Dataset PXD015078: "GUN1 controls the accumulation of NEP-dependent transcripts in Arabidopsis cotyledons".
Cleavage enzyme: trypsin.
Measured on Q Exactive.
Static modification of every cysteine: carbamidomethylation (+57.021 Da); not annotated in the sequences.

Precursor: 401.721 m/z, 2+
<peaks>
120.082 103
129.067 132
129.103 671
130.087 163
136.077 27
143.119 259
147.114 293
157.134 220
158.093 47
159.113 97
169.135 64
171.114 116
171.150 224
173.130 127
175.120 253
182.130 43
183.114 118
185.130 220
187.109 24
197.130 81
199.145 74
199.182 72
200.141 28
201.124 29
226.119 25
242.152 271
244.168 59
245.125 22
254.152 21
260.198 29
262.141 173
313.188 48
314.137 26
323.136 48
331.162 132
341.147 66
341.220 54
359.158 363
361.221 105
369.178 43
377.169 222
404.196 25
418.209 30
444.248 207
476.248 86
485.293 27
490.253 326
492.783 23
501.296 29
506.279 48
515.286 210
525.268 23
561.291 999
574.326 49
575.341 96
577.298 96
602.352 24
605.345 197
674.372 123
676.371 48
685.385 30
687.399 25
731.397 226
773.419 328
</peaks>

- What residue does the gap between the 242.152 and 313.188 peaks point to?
  A gap of 71.036 fits alanine (A), residue mass 71.037.

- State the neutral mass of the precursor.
  From (m/z − 1.00728) × 2 we get 801.427 Da.

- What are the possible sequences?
  AGIALS(+27.99)DK
Conf.: 90%

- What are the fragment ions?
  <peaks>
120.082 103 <?>
129.067 132 <b(2)>
129.103 671 <y(1)-H2O>
130.087 163 <y(1)-NH3>
136.077 27 <?>
143.119 259 <?>
147.114 293 <y(1)>
157.134 220 <?>
158.093 47 <?>
159.113 97 <?>
169.135 64 <?>
171.114 116 <?>
171.150 224 <?>
173.130 127 <?>
175.120 253 <?>
182.130 43 <?>
183.114 118 <?>
185.130 220 <?>
187.109 24 <?>
197.130 81 <?>
199.145 74 <?>
199.182 72 <?>
200.141 28 <?>
201.124 29 <?>
226.119 25 <?>
242.152 271 <b(3)>
244.168 59 <?>
245.125 22 <?>
254.152 21 <?>
260.198 29 <?>
262.141 173 <y(2)>
313.188 48 <b(4)>
314.137 26 <?>
323.136 48 <?>
331.162 132 <?>
341.147 66 <?>
341.220 54 <?>
359.158 363 <y(3)-H2O>
361.221 105 <?>
369.178 43 <?>
377.169 222 <y(3)>
404.196 25 <?>
418.209 30 <?>
444.248 207 <?>
476.248 86 <?>
485.293 27 <?>
490.253 326 <y(4)>
492.783 23 <?>
501.296 29 <?>
506.279 48 <?>
515.286 210 <?>
525.268 23 <?>
561.291 999 <y(5)>
574.326 49 <?>
575.341 96 <?>
577.298 96 <?>
602.352 24 <?>
605.345 197 <?>
674.372 123 <y(6)>
676.371 48 <?>
685.385 30 <?>
687.399 25 <?>
731.397 226 <y(7)>
773.419 328 <?>
</peaks>

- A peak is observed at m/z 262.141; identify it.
  The identity of the m/z 262.141 peak is y(2): the last 2 residues (DK), charge 1+.

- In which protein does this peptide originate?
  Glyceraldehyde-3-phosphate dehydrogenase GAPC2, cytosolic (GAPC2, Q9FX54), residues 303 to 310; it is shared, with other genes numbering 7.

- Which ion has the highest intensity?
  What appears at m/z 561.291 is y(5), namely the last 5 residues (ALSDK), charge 1+.

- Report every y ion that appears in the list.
  y1, y2, y3, y4, y5, y6 and y7.